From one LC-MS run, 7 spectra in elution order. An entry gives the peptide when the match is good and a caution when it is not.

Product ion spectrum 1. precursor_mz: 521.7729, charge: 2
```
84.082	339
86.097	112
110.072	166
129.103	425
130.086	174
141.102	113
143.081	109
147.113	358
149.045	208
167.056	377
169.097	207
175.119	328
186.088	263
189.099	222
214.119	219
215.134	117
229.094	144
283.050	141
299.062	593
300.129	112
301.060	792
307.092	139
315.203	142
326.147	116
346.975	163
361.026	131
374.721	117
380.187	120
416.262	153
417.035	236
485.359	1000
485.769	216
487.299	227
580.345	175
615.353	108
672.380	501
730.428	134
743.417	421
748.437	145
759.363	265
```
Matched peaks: 86.097 immonium L/I | 175.119 y1+ | 300.129 b4+ | 416.262 y4+ | 487.299 y5+ | 615.353 y6+ | 672.380 y7+ | 743.417 y8+
Suggested sequence: GGGQAGQAGAIR, near certain
Precursor mass error: -0.3 ppm
Bonds covered: 6 of 11

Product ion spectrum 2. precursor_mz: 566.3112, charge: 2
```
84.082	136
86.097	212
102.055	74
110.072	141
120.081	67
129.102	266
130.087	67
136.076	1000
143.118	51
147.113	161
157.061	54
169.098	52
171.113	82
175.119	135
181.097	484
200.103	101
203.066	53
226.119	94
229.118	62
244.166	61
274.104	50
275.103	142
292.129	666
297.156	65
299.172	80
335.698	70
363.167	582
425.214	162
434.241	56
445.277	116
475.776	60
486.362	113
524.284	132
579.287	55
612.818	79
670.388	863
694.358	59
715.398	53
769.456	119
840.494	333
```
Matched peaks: 84.082 immonium K-NH3 | 129.102 y1-H2O+ | 130.087 y1-NH3+ | 136.076 immonium Y | 143.118 int(AV-CO) | 147.113 y1+ | 171.113 int(AV) | 200.103 int(QA) | 226.119 int(PQ) | 275.103 b2-NH3+ | 292.129 b2+ | 297.156 int(PQA) | 299.172 int(QAV) | 335.698 y6++ | 363.167 b3+ | 425.214 int(PQAQ) | 445.277 y4+ | 524.284 int(PQAQV) | 670.388 y6+ | 769.456 y7+ | 840.494 y8+
Suggested sequence: YQAVPQAQVK, near certain
Precursor mass error: -0.5 ppm
Bonds covered: 5 of 9

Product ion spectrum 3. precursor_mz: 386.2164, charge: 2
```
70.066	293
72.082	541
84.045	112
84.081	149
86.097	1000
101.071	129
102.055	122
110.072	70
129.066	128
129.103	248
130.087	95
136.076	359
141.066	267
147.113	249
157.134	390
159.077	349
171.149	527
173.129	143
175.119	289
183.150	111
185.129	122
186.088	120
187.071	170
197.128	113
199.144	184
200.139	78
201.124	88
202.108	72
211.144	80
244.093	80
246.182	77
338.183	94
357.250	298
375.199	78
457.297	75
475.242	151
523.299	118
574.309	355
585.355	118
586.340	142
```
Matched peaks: 70.066 immonium P | 84.045 immonium E-H2O | 84.081 immonium K-NH3 | 86.097 immonium L/I | 102.055 immonium E | 129.103 y1-H2O+ | 130.087 y1-NH3+ | 147.113 y1+ | 159.077 a2+ | 187.071 b2+ | 357.250 y3+ | 585.355 y5+
Suggested sequence: GEDLPLK, likely

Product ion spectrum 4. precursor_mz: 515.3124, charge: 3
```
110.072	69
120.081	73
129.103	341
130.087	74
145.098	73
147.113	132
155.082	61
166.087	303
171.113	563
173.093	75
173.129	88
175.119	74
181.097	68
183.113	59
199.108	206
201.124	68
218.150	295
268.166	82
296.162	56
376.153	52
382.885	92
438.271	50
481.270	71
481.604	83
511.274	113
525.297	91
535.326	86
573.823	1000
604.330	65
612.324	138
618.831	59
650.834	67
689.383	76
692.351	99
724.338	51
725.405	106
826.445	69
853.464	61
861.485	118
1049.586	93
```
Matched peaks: 129.103 y1-H2O+ | 130.087 y1-NH3+ | 145.098 a2+ | 147.113 y1+ | 155.082 b2-H2O+ | 171.113 y3++ | 173.093 b2+ | 268.166 y5++ | 438.271 y4+ | 535.326 y5+ | 861.485 y9+
Suggested sequence: ATLAVVKPSAAPPPPK, very likely
Precursor mass error: +1.3 ppm
Bonds covered: 6 of 15
Further peaks fit a co-eluting peptide: TPPTPPVQLTGHAAR, charge 3, m/z 514.95; its peaks: 175.119 y1+ | 199.108 b2+ | 296.162 b3+ | 511.274 y5+ | 612.324 y6+ | 725.405 y7+ | 853.464 y8+ | 1049.586 y10+

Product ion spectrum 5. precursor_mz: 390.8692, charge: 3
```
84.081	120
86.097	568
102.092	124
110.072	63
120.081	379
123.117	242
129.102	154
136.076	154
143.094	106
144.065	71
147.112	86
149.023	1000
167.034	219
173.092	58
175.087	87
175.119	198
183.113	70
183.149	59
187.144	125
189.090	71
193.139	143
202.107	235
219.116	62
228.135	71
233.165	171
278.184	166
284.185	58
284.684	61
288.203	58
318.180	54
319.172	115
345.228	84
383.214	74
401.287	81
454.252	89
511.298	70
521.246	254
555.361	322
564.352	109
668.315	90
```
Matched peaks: 86.097 immonium L/I | 110.072 immonium H | 175.119 y1+ | 183.113 b2-CH4SO+ | 219.116 a2+ | 383.214 y3+ | 454.252 y4+
Suggested sequence: M(ox)VLDELAHAR, very likely
Precursor mass error: -0.4 ppm
Bonds covered: 3 of 9

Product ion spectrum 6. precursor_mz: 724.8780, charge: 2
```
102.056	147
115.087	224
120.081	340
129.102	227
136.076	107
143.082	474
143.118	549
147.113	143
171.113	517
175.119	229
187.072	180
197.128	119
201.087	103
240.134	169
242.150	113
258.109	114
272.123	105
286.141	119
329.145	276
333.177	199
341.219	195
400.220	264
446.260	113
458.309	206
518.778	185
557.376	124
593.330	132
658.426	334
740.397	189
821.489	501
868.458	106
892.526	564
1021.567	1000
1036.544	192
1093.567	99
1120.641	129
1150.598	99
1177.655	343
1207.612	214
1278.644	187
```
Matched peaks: 102.056 immonium E | 120.081 immonium F | 129.102 y1-H2O+ | 143.118 a2+ | 147.113 y1+ | 171.113 b2+ | 242.150 b3+ | 333.177 y3+ | 446.260 y4+ | 518.778 y9++ | 593.330 y5+ | 740.397 y6+ | 868.458 y7+ | 1036.544 y9+ | 1093.567 y10+ | 1150.598 y11+ | 1207.612 y12+ | 1278.644 y13+
Suggested sequence: AVAGGGPAQFFLGEK, near certain
Precursor mass error: -3.1 ppm
Bonds covered: 11 of 14

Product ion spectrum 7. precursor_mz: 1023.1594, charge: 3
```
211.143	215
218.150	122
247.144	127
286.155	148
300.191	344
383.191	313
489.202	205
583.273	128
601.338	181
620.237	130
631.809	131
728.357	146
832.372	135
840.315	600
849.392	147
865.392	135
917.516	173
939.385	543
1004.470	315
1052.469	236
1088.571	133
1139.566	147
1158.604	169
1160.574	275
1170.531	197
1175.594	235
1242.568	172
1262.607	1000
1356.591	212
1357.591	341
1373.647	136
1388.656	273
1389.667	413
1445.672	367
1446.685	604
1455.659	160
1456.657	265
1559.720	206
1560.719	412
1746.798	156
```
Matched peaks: 300.191 y3-NH3+ | 489.202 b4+ | 620.237 b5+ | 917.516 y9+ | 1088.571 y11+ | 1139.566 y23++ | 1158.604 y12-NH3+ | 1175.594 y12+
Suggested sequence: DIMEMVAPAGPM(ox)YQAGTLSGNPLAM(ox)TAGIK, toss-up
Further peaks fit a co-eluting peptide: TVVWNGPMGVFEYEAFAK, charge 2, m/z 1023.00; its peaks: 218.150 y2+ | 728.357 y6+ | 1004.470 y8+ | 1388.656 y12+ | 1445.672 y13+ | 1559.720 y14+

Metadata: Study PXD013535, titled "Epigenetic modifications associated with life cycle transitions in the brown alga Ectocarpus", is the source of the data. Taxonomy: Ectocarpus siliculosus. Proteins were proteolysed with trypsin. Run on Q Exactive HF-X, fragmented with HCD.